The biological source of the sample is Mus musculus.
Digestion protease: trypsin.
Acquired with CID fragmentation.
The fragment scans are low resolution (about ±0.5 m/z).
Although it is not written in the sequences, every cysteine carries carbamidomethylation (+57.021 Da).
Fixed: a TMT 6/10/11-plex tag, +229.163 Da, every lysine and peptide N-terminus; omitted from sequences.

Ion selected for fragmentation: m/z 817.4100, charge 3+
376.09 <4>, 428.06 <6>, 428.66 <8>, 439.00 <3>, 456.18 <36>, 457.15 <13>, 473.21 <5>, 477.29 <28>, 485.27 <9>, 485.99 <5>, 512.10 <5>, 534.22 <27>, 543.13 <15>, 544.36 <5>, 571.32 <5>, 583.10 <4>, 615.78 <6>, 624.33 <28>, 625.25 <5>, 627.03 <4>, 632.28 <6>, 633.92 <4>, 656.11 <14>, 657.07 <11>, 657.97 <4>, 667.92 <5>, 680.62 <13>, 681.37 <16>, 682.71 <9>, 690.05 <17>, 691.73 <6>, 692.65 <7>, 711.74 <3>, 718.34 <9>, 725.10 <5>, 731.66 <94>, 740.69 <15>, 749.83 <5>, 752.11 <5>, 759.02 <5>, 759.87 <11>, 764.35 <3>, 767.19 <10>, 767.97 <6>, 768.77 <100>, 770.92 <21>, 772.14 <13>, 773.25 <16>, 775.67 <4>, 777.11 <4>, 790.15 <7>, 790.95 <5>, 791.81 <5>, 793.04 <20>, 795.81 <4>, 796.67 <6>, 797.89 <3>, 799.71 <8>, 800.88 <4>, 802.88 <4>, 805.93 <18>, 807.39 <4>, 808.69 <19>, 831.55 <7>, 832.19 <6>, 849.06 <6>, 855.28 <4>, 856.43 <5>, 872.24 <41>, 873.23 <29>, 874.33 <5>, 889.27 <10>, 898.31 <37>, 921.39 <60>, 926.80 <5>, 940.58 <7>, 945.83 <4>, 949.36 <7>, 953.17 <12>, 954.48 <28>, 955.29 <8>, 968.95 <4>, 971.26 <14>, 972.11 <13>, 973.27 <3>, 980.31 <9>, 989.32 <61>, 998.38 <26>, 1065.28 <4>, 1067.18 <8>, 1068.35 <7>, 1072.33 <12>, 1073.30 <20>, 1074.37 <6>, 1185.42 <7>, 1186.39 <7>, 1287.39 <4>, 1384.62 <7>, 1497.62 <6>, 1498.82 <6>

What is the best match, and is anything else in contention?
{"RGS[Phospho]DIDNPTLTVTDISPPSR": "99%"}

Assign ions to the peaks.
428.06 is b6-98^2+; 439.00 is y4-17; 456.18 is y4; 457.15 is y4 iso1; 477.29 is b6^2+; 485.27 is b7-98^2+; 512.10 is b3-98; 534.22 is b7^2+ or b8-98^2+; 543.13 is y5; 656.11 is y6; 680.62 is b10-18^2+; 690.05 is b10^2+; 725.10 is b4; 731.66 is b11-18^2+ or b11-17^2+; 849.06 is b14-98^2+; 872.24 is y8; 873.23 is y8 iso1; 889.27 is b14-17^2+ or b14-18^2+; 898.31 is b14^2+; 921.39 is y17^2+; 953.17 is b6; 954.48 is b15^2+; 971.26 is y9; 989.32 is b16-18^2+ or b16-17^2+; 998.38 is b16^2+; 1067.18 is b7; 1072.33 is y10; 1185.42 is y11; 1497.62 is y14; 1498.82 is y14 iso1

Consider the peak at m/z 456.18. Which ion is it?
The peak at m/z 456.18 is the ion y4, which here means the last 4 residues (PPSR), charge 1+.

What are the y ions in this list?
y4, y5, y6, y8, y9, y10, y11, y14 and y17.

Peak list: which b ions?
b4, b6, b7, b10, b14, b15 and b16.

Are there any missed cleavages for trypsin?
1 skipped, after R1.